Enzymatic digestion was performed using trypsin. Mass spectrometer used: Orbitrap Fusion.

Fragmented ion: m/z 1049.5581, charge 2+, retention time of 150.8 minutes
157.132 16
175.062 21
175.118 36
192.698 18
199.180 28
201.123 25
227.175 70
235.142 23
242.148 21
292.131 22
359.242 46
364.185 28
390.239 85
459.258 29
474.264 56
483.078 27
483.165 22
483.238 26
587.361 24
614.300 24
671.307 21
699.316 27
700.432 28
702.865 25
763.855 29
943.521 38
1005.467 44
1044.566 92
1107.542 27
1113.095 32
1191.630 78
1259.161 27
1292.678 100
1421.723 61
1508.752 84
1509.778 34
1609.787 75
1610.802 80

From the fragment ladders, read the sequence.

The precursor at m/z 1049.5581 with charge 2+ has a neutral mass of 2097.102 Da.

y ladder (C-terminus first), start = water + proton (19.018):
y1 175.118: +156.100 = R
y3 359.242: +184.124 = maybe A + L/I; order not shown
y4 474.264: +115.022 = D
y6 700.432: +226.168 = tentatively L/I + L/I
y8 943.521: +243.089 = maybe D + Q, or E + N, or G + W; order not shown
y9 1044.566: +101.045 = T
y10 1191.630: +147.064 = F
y11 1292.678: +101.048 = T
y12 1421.723: +129.045 = E
y13 1508.752: +87.029 = S
y14 1609.787: +101.035 = T
Mass difference, last y ion to MH+: 488.32 = unidentified residues

b series read N-terminus first; origin at a proton (1.007):
b2 227.175: +226.168 = tentatively L/I + L/I
b3 390.239: +163.064 = Y

The complement of y 1609.787 lies 99.09 from b 390.239: V

Partial sequence: [226.168]YVTSETFT[243.089][226.168]D[184.124]R.

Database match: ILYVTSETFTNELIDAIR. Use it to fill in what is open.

Gap 226.168 -> IL (226.168)
Gap 243.089 -> NE (243.086)
Gap 226.168 -> LI (226.168)
Gap 184.124 -> AI (184.121)
The peptide's calculated mass is 2097.099 Da.

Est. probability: 0.99
Annotation: 1292.678 = y11 | 1044.566 = y9 | 390.239 = b3 | 1508.752 = y13 | 1610.802 = y14 isotope | 1191.630 = y10 | 1609.787 = y14 | 227.175 = b2 | 1421.723 = y12 | 474.264 = y4 | 359.242 = y3 | 943.521 = y8 | 175.118 = y1 | 199.180 = a2 | 700.432 = y6 | 364.185 = int(YVT) | 201.123 = int(VT)